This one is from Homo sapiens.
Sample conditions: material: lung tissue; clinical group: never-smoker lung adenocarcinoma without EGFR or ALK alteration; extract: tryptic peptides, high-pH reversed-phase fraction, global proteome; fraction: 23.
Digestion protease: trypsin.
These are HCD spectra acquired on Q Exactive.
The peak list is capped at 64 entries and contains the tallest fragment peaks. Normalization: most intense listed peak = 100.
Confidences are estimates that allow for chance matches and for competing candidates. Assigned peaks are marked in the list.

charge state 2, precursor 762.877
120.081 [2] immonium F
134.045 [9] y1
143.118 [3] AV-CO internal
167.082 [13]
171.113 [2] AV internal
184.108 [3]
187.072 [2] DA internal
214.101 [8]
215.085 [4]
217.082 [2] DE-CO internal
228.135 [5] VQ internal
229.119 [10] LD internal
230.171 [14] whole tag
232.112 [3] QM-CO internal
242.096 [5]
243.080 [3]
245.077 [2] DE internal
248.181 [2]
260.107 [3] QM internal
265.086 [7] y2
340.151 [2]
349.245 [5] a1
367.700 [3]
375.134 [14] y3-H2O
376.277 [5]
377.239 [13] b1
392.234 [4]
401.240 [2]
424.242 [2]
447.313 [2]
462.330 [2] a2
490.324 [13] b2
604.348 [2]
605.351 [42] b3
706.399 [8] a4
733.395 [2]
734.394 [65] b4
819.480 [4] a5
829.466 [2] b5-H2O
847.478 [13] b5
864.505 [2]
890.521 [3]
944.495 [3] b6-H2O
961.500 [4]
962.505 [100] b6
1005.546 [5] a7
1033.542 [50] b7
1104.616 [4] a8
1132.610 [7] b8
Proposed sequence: [TMT6plex]-FLDELDAVQMD
Estimated confidence: high, 99%
Chemical formula: C64[13C]4H106N13[15N]O23S; Matched intensity: 85%; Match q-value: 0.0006; Protein match: DNA-directed RNA polymerases I and III subunit RPAC1 (POLR1C, O15160); Species: Homo sapiens; Neutral mass: 1523.739 Da; Stretches of unproven order: none